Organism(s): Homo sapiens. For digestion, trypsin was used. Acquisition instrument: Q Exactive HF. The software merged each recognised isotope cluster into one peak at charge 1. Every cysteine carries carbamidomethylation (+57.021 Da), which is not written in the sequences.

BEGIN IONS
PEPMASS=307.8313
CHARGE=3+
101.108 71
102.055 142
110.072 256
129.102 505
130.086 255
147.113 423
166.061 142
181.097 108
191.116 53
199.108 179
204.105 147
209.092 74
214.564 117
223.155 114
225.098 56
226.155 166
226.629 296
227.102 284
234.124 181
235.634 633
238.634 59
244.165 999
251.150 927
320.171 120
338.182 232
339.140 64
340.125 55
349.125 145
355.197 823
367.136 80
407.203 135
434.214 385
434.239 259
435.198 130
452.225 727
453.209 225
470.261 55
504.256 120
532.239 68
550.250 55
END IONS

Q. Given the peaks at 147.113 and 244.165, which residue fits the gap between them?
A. The spacing of 97.052 matches proline (P), whose residue mass is 97.053.

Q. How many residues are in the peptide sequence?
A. 8 residues.

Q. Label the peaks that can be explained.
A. K immonium = 101.108, E immonium = 102.055, H immonium = 110.072, y1-H2O+ = 129.102, y1-NH3+ = 130.086, y1+ = 147.113, int. PE-CO = 199.108, int. PE-H2O = 209.092, a2+ = 223.155, int. HS = 225.098, y2-H2O+ = 226.155, y4-H2O++ = 226.629, int. PE = 227.102, y4++ = 235.634, y2+ = 244.165, b2+ = 251.150, b3-H2O+ = 320.171, b3+ = 338.182, int. HSN = 339.140, y3-H2O+ = 355.197, b4-H2O+ = 434.214, b4-NH3+ = 435.198, b4+ = 452.225, y4+ = 470.261

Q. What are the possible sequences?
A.
1) LHSNPEPK (99%)

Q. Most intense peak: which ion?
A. The signal at m/z 244.165 corresponds to y2+, namely the last 2 residues (PK), charge 1+.

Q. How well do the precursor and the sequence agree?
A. Taking 307.8311 as the calculated m/z, the error equals +0.5 ppm.

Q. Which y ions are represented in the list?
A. y1, y2 and y4.